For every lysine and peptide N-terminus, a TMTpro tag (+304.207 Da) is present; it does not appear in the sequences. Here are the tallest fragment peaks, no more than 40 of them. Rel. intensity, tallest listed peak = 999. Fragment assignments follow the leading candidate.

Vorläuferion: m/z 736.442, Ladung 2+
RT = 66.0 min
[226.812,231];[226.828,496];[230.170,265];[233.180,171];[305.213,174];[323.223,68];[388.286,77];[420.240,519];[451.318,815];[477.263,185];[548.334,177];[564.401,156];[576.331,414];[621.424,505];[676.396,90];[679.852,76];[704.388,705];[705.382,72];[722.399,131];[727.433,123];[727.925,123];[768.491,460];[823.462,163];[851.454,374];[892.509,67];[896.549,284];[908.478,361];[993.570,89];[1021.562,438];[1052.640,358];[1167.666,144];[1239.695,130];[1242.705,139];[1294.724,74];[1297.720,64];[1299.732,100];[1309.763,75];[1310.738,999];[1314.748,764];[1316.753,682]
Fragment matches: 305.213 -> cleaved tag, 420.240 -> b1, 451.318 -> y1, 477.263 -> b2, 548.334 -> a3, 564.401 -> y2, 576.331 -> b3, 621.424 -> y3, 676.396 -> a4, 704.388 -> b4, 727.433 -> precursor-H2O++, 727.925 -> precursor-NH3++, 768.491 -> y4, 823.462 -> a5, 851.454 -> b5, 896.549 -> y5, 908.478 -> b6, 993.570 -> a7, 1021.562 -> b7, 1052.640 -> y7
Peptide: DGVQFGLK (0.99)
Calculated mass: 1470.8692 Da | Source protein: NOL1/NOP2/Sun domain family member 4 (Bd1019, Q6MP46) | Position in protein: 163-170 | Taxon: Bdellovibrio bacteriovorus | Measured neutral mass: 1470.869 Da

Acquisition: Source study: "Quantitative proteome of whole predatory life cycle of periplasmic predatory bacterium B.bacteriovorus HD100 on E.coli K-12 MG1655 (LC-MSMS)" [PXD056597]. The analysed material came from Bdellovibrio bacteriovorus HD100. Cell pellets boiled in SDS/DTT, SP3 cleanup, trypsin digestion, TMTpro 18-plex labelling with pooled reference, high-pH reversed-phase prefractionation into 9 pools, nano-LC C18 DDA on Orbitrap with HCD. Recorded for this sample: strain: HD100 and K-12 MG1655; material: cell pellet; genotype: wild type; medium: Ca/HEPES buffer. Cleaved with trypsin. Recorded on Orbitrap Fusion Lumos.